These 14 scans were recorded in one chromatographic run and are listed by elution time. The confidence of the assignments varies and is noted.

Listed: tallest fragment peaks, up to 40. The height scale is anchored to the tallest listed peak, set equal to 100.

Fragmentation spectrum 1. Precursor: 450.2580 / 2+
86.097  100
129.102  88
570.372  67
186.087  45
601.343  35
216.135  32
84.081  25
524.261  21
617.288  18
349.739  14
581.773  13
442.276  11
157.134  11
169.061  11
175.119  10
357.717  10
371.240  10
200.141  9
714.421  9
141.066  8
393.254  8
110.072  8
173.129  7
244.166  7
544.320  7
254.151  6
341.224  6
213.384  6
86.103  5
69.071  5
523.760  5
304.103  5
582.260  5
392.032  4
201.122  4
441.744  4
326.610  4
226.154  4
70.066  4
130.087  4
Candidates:
  ANIGSRPGK, tentative
Fragment ions:
Imm-L/I	86.097
y1-H2O	129.102
b2	186.087
y6	601.343
Imm-K-NH3	84.081
b2-NH3	169.061
y7++	357.717
y7	714.421
y5	544.320
precursor-NH3++	441.744
Imm-P	70.066
y1-NH3	130.087

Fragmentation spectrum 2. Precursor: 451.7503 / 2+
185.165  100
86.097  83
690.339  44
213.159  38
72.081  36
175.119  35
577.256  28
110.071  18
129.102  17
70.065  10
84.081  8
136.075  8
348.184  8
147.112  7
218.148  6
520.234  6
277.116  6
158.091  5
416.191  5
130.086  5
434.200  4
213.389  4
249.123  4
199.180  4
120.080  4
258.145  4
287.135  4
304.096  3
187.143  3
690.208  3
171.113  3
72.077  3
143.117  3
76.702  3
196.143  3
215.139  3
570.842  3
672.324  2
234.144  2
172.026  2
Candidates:
  VILGGDNSK, fairly confident
Calculated mass: 901.4869 Da
Fragment ions:
a2	185.165
Imm-L/I	86.097
y7	690.339
b2	213.159
Imm-V	72.081
y6	577.256
y1-H2O	129.102
Imm-K-NH3	84.081
y3	348.184
y1	147.112
y5	520.234
y1-NH3	130.086
internal LG	171.113
internal LG-CO	143.117
y7-H2O	672.324
y2	234.144

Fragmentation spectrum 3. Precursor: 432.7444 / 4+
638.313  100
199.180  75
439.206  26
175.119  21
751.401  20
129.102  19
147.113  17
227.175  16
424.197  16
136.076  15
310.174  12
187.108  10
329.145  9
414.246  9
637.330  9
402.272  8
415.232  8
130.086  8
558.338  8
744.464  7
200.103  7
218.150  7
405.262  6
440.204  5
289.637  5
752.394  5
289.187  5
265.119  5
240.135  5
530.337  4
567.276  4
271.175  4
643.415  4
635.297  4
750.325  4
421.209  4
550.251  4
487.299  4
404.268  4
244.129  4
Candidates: not identified

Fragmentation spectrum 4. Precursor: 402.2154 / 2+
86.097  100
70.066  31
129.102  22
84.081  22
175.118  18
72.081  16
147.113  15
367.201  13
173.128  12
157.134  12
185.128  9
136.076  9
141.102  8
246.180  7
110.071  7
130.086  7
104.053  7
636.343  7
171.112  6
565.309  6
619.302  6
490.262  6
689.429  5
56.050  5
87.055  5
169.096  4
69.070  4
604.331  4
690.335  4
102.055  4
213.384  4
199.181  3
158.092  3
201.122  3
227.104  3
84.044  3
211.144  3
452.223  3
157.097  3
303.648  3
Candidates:
  LAELSDR, leaning
Fragment ions:
Imm-L/I	86.097
y1	175.118
a2	157.134
b2	185.128
y5	619.302
y4	490.262
y6	690.335
Imm-E	102.055
y1-NH3	158.092
Imm-E-H2O	84.044

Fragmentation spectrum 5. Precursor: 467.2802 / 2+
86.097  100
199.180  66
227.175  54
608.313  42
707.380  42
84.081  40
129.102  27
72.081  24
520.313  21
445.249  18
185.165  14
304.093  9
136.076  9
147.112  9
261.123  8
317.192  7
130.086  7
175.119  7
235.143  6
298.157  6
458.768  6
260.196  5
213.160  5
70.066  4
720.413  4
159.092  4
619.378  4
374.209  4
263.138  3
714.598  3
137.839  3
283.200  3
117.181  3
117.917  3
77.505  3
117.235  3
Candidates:
  LLVYQAAR, fairly confident
Calculated mass: 932.5444 Da
Fragment ions:
Imm-L/I	86.097
a2	199.180
b2	227.175
y5	608.313
y6	707.380
Imm-V	72.081
y4	445.249
internal LV-CO	185.165
Imm-Y	136.076
y3	317.192
y1	175.119
internal VY-CO	235.143
precursor-NH3++	458.768
internal LV	213.160
internal VY	263.138

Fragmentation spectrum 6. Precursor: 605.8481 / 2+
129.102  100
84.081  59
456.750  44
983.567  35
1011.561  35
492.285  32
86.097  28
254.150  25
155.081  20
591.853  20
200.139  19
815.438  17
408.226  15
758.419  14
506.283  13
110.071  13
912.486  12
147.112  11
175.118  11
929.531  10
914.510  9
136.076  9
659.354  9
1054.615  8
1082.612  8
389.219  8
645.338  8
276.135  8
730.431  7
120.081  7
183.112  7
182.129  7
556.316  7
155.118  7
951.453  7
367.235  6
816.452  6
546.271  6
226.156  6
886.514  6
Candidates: unassigned

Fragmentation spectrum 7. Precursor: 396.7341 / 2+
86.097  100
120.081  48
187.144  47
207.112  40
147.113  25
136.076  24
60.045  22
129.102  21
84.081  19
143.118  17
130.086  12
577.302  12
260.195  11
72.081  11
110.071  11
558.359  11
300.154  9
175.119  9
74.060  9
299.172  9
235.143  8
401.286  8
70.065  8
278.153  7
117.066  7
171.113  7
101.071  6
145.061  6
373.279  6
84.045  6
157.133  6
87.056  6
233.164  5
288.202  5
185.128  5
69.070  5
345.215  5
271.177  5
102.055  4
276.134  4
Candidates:
  SFNALIK, tentative
  SGFQIIK, doubtful
Fragment ions (first sequence):
Imm-L/I	86.097
Imm-F	120.081
a2	207.112
y1	147.113
a1	60.045
y1-H2O	129.102
Imm-K-NH3	84.081
y1-NH3	130.086
y2	260.195
y5	558.359
internal NAL	299.172
y3	373.279
internal AL-CO	157.133
Imm-N	87.056
internal AL	185.128

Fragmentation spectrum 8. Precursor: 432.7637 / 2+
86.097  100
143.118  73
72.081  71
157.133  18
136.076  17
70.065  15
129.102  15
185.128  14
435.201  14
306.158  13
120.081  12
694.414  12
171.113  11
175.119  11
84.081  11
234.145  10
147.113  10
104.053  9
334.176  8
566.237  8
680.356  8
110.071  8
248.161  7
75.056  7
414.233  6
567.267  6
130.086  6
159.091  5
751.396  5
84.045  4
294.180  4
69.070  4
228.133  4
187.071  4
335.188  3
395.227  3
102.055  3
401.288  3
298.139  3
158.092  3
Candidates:
  GIGLYITK, tentative
  GIGLYLTK, doubtful
Fragment ions (first sequence):
Imm-L/I	86.097
a2	143.118
Imm-Y	136.076
y1-H2O	129.102
y6	694.414
b2	171.113
Imm-K-NH3	84.081
y1	147.113
internal GLY	334.176
y2	248.161
y1-NH3	130.086
b3	228.133

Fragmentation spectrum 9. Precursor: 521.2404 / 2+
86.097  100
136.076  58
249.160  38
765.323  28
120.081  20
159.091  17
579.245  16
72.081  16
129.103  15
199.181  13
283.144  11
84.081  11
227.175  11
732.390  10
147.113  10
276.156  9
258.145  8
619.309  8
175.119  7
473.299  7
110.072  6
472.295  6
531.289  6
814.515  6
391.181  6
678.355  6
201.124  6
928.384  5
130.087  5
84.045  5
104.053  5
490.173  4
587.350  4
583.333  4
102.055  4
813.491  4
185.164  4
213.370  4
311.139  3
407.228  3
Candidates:
  IYWGMDEK, confident
Calculated mass: 1040.4637 Da
Fragment ions:
Imm-L/I	86.097
Imm-Y	136.076
a2	249.160
y6	765.323
Imm-W	159.091
y5	579.245
y1-H2O	129.103
Imm-K-NH3	84.081
y1	147.113
y2	276.156
y2-H2O	258.145
y3	391.181
y7	928.384
y1-NH3	130.087
Imm-E-H2O	84.045
Imm-M	104.053
internal WGMD	490.173
Imm-E	102.055

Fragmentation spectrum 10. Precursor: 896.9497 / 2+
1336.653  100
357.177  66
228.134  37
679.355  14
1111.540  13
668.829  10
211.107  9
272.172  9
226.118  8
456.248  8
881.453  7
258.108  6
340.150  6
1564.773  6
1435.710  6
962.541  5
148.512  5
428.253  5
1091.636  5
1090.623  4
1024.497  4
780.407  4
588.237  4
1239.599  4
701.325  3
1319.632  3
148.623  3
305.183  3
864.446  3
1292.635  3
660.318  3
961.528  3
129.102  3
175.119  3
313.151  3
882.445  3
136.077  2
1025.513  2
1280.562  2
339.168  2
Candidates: unidentified

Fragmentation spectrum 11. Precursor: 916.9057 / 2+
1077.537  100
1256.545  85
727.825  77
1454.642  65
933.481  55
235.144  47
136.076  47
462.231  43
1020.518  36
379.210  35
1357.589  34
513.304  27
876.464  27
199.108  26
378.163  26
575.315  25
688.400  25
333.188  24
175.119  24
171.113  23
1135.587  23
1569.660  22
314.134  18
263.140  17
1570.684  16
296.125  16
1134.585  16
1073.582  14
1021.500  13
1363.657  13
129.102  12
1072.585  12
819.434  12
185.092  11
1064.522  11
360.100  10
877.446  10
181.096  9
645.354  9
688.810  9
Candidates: none found

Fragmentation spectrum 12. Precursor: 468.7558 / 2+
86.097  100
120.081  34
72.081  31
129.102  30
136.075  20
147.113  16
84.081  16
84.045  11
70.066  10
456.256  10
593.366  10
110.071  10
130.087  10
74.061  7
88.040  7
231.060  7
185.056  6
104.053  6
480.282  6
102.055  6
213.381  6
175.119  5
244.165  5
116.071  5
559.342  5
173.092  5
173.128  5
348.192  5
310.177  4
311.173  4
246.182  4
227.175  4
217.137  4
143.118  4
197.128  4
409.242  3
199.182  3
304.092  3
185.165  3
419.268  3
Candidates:
  DDILAYVK, fairly confident
Calculated mass: 935.4964 Da
Fragment ions:
Imm-L/I	86.097
Imm-V	72.081
y1-H2O	129.102
Imm-Y	136.075
y1	147.113
Imm-K-NH3	84.081
y5	593.366
y1-NH3	130.087
a1	88.040
b2	231.060
y4	480.282
internal LAY	348.192
y2	246.182
internal IL	227.175
y3	409.242
internal IL-CO	199.182

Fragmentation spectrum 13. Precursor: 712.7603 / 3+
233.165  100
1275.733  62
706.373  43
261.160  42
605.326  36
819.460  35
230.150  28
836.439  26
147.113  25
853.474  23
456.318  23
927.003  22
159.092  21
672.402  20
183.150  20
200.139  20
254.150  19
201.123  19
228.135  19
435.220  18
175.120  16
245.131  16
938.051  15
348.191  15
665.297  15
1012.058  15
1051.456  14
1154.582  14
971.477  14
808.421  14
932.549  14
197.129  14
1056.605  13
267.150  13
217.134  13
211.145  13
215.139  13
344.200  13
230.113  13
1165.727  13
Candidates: unidentified

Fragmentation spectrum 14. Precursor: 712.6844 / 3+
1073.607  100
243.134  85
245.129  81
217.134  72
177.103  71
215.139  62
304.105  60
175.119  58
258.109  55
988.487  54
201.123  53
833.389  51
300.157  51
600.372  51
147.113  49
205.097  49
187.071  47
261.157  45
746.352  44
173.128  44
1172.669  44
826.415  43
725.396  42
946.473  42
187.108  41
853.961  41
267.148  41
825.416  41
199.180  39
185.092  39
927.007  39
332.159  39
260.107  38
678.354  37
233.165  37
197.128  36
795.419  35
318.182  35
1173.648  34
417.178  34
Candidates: no reliable match

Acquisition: Sample organism: Maribacter sp. MAR_2009_72. Sample details: strain: MAR_2009_72 (DSM 29384); material: cells; medium: HaHa_100V with 0.3 g/L casamino acids; treatment: galactose; dose: 2 g/L; time: harvest at OD600 0.25. Cleaved with trypsin. The instrument was Q Exactive HF, and the fragmentation method was HCD.